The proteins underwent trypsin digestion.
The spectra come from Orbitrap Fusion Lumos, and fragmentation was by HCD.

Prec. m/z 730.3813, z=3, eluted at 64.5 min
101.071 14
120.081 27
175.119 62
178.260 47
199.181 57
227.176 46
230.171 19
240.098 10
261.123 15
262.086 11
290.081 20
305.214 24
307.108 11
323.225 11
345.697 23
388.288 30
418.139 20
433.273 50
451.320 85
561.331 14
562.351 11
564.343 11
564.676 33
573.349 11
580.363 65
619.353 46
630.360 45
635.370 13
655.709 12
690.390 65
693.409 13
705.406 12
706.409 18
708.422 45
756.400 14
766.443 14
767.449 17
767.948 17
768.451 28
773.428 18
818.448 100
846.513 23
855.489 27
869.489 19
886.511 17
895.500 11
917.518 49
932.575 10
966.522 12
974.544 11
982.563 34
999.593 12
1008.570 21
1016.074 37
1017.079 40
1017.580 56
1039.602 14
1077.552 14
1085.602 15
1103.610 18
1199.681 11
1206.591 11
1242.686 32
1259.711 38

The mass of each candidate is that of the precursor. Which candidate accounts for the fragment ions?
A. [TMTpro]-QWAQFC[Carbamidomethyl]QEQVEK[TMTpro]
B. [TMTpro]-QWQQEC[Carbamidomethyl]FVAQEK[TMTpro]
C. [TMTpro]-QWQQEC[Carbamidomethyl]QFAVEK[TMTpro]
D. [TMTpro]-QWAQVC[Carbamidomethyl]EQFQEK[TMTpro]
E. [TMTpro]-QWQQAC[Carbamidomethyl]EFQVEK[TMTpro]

D: [TMTpro]-QWAQVC[Carbamidomethyl]EQFQEK[TMTpro].

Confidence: firm, 99%
Annotated peaks: immonium Q (101.071) | immonium F (120.081) | tag ion (305.214) | int(C[Carbamidomethyl]EQ) (418.139) | b1 (433.273) | y1 (451.320) | y2-H2O (562.351) | y2 (580.363) | b2 (619.353) | b3 (690.390) | y3 (708.422) | b4 (818.448) | y4 (855.489) | b5 (917.518) | y5-NH3 (966.522) | b6 (1077.552) | b7 (1206.591)